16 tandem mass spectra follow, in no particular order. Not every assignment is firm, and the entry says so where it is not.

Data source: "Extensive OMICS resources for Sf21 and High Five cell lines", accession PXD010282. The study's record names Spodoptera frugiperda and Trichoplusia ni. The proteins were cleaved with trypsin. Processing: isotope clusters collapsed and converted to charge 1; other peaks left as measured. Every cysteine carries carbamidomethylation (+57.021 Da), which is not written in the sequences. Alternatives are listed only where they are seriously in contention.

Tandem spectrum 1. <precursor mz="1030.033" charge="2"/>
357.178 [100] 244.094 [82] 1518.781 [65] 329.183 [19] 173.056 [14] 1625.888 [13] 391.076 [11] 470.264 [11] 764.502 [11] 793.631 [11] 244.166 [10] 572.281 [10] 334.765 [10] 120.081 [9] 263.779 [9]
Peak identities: 357.178 -> b3; 244.094 -> b2; 1518.781 -> y13; 329.183 -> a3; 173.056 -> b1; 470.264 -> b4; 244.166 -> y2; 120.081 -> immonium F
Potential peptides:
- [Carbamyl]-EAIIAPFEQITETVETPK - tentative

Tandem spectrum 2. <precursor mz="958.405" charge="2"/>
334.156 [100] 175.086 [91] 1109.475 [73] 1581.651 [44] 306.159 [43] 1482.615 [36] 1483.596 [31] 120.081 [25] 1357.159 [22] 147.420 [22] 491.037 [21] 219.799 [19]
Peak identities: 334.156 -> b2; 1109.475 -> y10; 1581.651 -> y14; 306.159 -> a2; 120.081 -> immonium F
Potential peptides:
- FWVDEEGGFENCNSPK selected as M+1 - tentative

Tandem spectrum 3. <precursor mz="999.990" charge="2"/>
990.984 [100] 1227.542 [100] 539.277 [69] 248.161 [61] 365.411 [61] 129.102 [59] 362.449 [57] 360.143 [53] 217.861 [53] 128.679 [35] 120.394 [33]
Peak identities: 990.984 -> prec-NH3^2; 1227.542 -> y10; 539.277 -> y4; 248.161 -> y2; 129.102 -> y1-H2O
Potential peptides:
- KAGTLSNVSEDELDQYTK selected as M+1 - tentative

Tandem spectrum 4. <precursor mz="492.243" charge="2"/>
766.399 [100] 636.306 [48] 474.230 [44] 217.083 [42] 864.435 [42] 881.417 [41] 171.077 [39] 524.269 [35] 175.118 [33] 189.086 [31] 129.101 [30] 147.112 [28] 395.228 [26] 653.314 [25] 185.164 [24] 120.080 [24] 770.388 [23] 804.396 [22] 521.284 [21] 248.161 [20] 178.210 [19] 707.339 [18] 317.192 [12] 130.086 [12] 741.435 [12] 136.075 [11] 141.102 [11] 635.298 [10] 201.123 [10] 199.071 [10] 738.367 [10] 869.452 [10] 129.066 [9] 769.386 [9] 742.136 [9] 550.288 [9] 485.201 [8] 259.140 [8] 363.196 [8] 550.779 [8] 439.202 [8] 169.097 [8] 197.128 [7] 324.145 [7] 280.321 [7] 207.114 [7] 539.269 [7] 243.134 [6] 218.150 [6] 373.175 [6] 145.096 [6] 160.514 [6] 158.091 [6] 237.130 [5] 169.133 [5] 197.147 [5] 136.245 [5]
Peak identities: 766.399 -> y6; 636.306 -> y5-H2O+i; 217.083 -> b2; 881.417 -> y7; 524.269 -> y4; 189.086 -> a2; 129.101 -> y1-H2O; 147.112 -> y1; 395.228 -> y3; 653.314 -> y5; 120.080 -> immonium F; 248.161 -> y2; 130.086 -> y1-NH3; 635.298 -> y5-H2O; 199.071 -> b2-H2O
Potential peptides:
- TDLEEFTK selected as M+1 - firm

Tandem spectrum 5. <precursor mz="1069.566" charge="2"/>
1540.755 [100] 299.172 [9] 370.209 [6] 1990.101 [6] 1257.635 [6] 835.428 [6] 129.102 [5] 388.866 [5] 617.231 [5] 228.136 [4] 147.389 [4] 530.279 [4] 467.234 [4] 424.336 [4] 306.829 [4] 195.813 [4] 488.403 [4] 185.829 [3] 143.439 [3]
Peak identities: 1540.755 -> y15; 299.172 -> b3; 370.209 -> b4; 1257.635 -> y12; 228.136 -> b2
Potential peptides:
- VQAAVKPADNMQQGPAAATLR selected as M+1 - good

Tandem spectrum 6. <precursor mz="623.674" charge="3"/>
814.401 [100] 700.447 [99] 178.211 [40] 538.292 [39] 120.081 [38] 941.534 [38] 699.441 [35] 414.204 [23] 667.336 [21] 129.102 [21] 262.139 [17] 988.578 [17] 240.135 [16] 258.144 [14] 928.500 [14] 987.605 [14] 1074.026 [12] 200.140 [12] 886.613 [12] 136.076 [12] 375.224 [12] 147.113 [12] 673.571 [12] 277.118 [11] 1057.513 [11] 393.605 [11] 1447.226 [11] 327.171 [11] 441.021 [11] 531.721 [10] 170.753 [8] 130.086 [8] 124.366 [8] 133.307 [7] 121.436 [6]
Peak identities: 814.401 -> y6; 538.292 -> y4; 120.081 -> immonium F; 941.534 -> b9; 667.336 -> y5; 129.102 -> y1-H2O; 262.139 -> y2; 136.076 -> immonium Y; 375.224 -> y3; 147.113 -> y1; 130.086 -> y1-NH3
Potential peptides:
- IAKVLGTEELFEYLDK selected as M+1 - good

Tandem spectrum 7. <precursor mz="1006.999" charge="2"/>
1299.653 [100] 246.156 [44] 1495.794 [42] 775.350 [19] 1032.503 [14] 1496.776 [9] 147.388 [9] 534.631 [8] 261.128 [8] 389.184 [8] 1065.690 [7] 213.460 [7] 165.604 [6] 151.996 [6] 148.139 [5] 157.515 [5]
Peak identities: 1299.653 -> y13; 246.156 -> y2; 1495.794 -> y15; 775.350 -> y7; 1032.503 -> y10; 261.128 -> b2; 389.184 -> b3
Potential peptides:
- LM[Oxidation]QEPVPGISAVPSETN[Deamidated]AR - good

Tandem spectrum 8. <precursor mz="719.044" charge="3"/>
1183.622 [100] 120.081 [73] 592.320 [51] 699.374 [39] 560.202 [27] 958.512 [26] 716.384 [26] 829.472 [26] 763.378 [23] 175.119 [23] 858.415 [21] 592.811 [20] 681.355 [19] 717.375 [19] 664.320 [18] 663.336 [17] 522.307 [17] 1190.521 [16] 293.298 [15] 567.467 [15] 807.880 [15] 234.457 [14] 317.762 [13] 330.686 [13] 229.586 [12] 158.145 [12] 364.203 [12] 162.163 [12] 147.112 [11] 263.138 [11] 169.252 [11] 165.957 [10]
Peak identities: 1183.622 -> y10; 120.081 -> immonium F; 592.320 -> y10^2; 958.512 -> y8; 716.384 -> y6; 829.472 -> y7; 175.119 -> y1; 858.415 -> b7; 663.336 -> b11^2; 522.307 -> y4
Potential peptides:
- LPESFHFLPQELGHFVTR selected as M+1 - good

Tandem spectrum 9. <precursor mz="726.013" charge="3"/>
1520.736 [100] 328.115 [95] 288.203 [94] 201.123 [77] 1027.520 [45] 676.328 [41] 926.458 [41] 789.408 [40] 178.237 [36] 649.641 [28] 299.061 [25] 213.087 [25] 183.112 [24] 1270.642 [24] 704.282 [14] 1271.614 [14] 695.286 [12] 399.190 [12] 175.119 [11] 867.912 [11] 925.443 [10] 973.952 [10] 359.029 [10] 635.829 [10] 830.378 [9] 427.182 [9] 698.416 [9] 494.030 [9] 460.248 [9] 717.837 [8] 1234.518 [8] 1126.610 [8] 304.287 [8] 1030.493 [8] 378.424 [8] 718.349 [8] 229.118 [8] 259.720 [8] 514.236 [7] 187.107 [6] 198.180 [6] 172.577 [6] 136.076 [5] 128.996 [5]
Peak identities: 1520.736 -> y14; 328.115 -> PDD internal; 288.203 -> y2; 201.123 -> a2; 1027.520 -> y9; 676.328 -> y6; 926.458 -> y8; 789.408 -> y7; 649.641 -> y18^3; 213.087 -> PD internal; 1270.642 -> y12; 175.119 -> y1; 867.912 -> y16^2; 925.443 -> y17^2; 973.952 -> y18^2; 635.829 -> y12^2; 427.182 -> VPDD internal; 460.248 -> y4; 229.118 -> b2; 187.107 -> VS internal; 136.076 -> immonium Y
Potential peptides:
- EVPDDVSYGSVTHLSEGDLR selected as M+1 - firm

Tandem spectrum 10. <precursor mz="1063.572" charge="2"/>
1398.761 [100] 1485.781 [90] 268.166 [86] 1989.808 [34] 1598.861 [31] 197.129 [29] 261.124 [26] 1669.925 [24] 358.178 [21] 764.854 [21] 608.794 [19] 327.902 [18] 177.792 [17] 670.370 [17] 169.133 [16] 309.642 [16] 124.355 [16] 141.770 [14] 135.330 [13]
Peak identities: 1398.761 -> y12; 1485.781 -> y13; 268.166 -> PVA internal; 1598.861 -> y14; 197.129 -> PV internal; 261.124 -> b2; 1669.925 -> y15; 358.178 -> b3; 169.133 -> PV-CO internal
Potential peptides:
- PYPVAISPALEQQLEETLK - good

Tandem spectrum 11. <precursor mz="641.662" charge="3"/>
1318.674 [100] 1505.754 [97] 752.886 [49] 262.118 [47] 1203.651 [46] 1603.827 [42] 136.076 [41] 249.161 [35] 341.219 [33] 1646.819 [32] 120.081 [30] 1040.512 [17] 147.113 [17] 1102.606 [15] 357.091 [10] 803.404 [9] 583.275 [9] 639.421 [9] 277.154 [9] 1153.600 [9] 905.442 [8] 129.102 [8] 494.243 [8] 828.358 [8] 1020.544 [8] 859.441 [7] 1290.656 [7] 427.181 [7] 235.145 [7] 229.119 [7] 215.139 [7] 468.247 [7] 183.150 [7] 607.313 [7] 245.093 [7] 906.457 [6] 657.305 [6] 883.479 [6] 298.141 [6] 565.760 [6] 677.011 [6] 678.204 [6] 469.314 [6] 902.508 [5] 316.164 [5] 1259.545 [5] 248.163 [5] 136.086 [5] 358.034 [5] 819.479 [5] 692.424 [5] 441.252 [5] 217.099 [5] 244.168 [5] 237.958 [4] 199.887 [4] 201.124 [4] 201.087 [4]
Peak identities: 136.076 -> immonium Y; 249.161 -> a2; 1646.819 -> y15; 1040.512 -> y9; 147.113 -> y1; 583.275 -> y5; 277.154 -> b2; 1153.600 -> y10; 905.442 -> y16^2; 129.102 -> y1-H2O; 828.358 -> y7; 1290.656 -> y11; 468.247 -> y4; 883.479 -> b8; 248.163 -> y2
Potential peptides:
- IYADGIHILVNMN[Deamidated]GYTK - firm

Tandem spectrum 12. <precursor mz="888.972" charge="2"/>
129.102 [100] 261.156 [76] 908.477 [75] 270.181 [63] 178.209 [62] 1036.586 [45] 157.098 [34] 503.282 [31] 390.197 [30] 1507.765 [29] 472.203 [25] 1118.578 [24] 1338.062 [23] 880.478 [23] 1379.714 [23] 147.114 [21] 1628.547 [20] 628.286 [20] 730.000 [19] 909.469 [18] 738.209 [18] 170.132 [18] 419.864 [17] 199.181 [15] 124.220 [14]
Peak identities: 129.102 -> a1; 261.156 -> y2; 908.477 -> y7; 270.181 -> b2; 1036.586 -> y8; 157.098 -> b1; 503.282 -> y4; 390.197 -> y3; 1507.765 -> y12; 472.203 -> IEND internal; 147.114 -> y1; 628.286 -> b5
Potential peptides:
- [Carbamyl]-LIENDLKYEIIENK - good

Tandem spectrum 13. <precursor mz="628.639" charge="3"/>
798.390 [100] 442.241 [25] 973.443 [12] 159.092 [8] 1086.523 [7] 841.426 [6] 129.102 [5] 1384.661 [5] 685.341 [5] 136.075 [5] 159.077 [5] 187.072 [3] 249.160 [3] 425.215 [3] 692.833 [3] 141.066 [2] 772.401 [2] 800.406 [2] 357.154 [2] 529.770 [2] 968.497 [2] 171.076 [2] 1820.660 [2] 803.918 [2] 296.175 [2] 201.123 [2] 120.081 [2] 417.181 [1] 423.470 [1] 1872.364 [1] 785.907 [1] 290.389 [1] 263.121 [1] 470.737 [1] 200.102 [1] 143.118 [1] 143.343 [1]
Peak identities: 798.390 -> y7; 442.241 -> y4; 973.443 -> b10; 159.092 -> immonium W; 1086.523 -> b11; 1384.661 -> y13; 685.341 -> y6; 159.077 -> a2; 187.072 -> b2; 425.215 -> y4-NH3; 692.833 -> y13^2; 357.154 -> P[Oxidation]GW internal; 968.497 -> y9; 171.076 -> P[Oxidation]G internal; 120.081 -> immonium F; 417.181 -> PGFD internal
Potential peptides:
- GEQGKPGFDGLP[Oxidation]GWP[Oxidation]GPR - speculative

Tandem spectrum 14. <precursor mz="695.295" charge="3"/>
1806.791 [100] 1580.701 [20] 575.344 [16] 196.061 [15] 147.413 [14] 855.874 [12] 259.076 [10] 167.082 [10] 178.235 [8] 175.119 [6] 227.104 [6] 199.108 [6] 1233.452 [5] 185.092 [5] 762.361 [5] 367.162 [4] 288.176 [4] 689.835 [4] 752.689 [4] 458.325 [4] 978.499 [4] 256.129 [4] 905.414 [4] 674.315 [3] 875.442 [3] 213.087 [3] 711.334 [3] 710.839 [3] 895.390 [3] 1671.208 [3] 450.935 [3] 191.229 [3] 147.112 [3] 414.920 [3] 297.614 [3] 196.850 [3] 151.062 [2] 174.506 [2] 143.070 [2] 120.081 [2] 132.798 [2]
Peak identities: 1806.791 -> y14; 1580.701 -> y12; 575.344 -> y4; 259.076 -> b2-H2O; 175.119 -> y1; 227.104 -> PE internal; 199.108 -> PE-CO internal; 288.176 -> y4^2; 213.087 -> b2-CH4SO; 711.334 -> y11^2+i; 710.839 -> y11^2; 895.390 -> y14-NH3^2; 120.081 -> immonium F
Potential peptides:
- EM[Oxidation]PECNENEMLDFPRR selected as M+1 - good

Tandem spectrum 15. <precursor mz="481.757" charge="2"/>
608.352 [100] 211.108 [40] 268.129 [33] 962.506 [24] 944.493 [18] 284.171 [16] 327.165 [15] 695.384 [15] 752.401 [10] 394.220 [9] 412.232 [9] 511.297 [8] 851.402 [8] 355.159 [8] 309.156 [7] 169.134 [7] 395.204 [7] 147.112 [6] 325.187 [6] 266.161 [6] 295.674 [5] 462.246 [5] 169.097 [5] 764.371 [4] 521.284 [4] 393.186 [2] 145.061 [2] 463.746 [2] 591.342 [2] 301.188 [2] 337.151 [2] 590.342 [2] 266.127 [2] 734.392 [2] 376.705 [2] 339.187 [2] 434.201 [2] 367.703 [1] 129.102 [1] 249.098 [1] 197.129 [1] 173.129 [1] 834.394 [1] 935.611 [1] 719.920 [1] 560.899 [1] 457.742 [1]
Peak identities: 608.352 -> y5; 211.108 -> b2; 268.129 -> b3; 962.506 -> prec; 284.171 -> y2; 327.165 -> a4; 695.384 -> y6; 752.401 -> y7; 394.220 -> y3-H2O; 412.232 -> y3; 511.297 -> y4; 355.159 -> b4; 169.134 -> PV-CO internal; 395.204 -> y3-NH3; 147.112 -> y1; 325.187 -> PVQ internal; 266.161 -> y2-H2O; 462.246 -> PVQH internal; 145.061 -> GS internal; 337.151 -> b4-H2O; 266.127 -> QH internal; 734.392 -> y7-H2O; 376.705 -> y7^2; 339.187 -> y6-H2O^2; 434.201 -> b5-H2O; 367.703 -> y7-H2O^2; 129.102 -> y1-H2O; 197.129 -> PV internal
Potential peptides:
- LN[Ammonia-loss]GSPVQHK - fair

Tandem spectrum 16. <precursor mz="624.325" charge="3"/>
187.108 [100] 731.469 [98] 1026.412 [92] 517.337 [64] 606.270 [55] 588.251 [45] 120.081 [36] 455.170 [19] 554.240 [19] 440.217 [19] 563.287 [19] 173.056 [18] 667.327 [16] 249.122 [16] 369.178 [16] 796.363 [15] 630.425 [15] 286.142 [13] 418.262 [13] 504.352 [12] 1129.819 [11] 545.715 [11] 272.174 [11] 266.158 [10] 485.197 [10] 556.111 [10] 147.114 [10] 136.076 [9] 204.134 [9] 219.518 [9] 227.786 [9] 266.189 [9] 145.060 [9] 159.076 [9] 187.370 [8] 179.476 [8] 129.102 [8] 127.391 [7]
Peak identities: 731.469 -> y7; 1026.412 -> b9; 517.337 -> y5; 455.170 -> b4; 554.240 -> b5; 667.327 -> b6; 796.363 -> b7; 630.425 -> y6; 418.262 -> y4; 147.114 -> y1; 129.102 -> y1-H2O
Potential peptides:
- AMDHVIEDDITIVATVK selected as M+1 - firm